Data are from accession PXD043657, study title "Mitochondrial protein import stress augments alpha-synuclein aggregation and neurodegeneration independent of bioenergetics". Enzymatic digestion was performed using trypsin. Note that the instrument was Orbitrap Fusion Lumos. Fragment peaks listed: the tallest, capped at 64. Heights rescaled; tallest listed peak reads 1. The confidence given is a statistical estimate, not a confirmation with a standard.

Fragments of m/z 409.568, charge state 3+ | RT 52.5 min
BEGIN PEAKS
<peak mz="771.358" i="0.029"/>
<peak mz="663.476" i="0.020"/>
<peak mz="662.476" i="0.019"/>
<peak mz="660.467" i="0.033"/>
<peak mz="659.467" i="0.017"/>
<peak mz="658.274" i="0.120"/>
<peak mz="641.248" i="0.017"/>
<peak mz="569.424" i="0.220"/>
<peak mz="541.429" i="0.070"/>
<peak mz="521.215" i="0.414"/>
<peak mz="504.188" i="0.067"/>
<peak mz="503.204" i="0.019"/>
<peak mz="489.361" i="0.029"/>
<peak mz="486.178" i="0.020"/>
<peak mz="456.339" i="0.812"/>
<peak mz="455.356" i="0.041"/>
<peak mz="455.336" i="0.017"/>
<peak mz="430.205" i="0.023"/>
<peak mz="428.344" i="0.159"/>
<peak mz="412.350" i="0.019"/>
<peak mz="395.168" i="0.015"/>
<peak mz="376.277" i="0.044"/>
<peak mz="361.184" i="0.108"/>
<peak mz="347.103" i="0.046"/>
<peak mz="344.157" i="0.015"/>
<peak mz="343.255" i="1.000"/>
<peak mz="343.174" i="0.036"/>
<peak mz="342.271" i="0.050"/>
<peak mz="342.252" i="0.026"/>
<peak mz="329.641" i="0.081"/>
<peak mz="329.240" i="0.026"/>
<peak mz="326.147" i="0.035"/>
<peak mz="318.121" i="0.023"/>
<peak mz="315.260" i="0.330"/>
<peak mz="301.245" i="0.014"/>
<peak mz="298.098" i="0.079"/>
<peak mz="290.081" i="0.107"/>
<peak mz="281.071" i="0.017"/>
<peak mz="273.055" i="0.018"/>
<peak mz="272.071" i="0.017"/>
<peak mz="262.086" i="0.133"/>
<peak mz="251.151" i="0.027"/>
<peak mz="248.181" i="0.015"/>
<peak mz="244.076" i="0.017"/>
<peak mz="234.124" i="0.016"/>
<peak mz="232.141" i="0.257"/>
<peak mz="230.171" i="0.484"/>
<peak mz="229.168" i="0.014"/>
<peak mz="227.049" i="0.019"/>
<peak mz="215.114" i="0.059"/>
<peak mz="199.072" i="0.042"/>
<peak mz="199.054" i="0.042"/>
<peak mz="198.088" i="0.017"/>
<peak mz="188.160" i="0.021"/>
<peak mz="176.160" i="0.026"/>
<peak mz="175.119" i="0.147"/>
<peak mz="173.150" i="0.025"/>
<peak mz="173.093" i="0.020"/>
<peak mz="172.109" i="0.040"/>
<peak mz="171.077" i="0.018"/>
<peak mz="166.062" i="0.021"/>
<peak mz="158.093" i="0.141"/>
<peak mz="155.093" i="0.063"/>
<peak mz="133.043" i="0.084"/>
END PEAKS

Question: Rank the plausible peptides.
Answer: [TMT6plex]-LLLHC[Carbamidomethyl]EGR
Reliability: 0.99
Runners-up: none

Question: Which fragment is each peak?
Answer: {"immonium C(cam)": 133.043, "y1-17": 158.093, "y1": 175.119, "y2-17": 215.114, "tag ion": 230.171, "y2": 232.141, "internal LH": 251.151, "internal C[Carbamidomethyl]E-28": 262.086, "internal C[Carbamidomethyl]E-18": 272.071, "internal C[Carbamidomethyl]E": 290.081, "internal HC[Carbamidomethyl]": 298.098, "a1": 315.260, "y5(2+)": 329.641, "y3-18": 343.174, "b1": 343.255, "y3-17": 344.157, "internal C[Carbamidomethyl]EG": 347.103, "y3": 361.184, "a2": 428.344, "b2": 456.339, "y4-18": 503.204, "y4-17": 504.188, "y4": 521.215, "a3": 541.429, "b3": 569.424, "y5-17": 641.248, "y5": 658.274, "y6": 771.358}

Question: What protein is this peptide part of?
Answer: Cell adhesion molecule 3 (Cadm3, Q99N28), residues 248 to 255.

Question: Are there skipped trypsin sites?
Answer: No missed cleavages.

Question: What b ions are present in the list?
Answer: b1, b2 and b3.

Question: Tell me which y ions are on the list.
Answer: y1, y2, y3, y4, y5 and y6.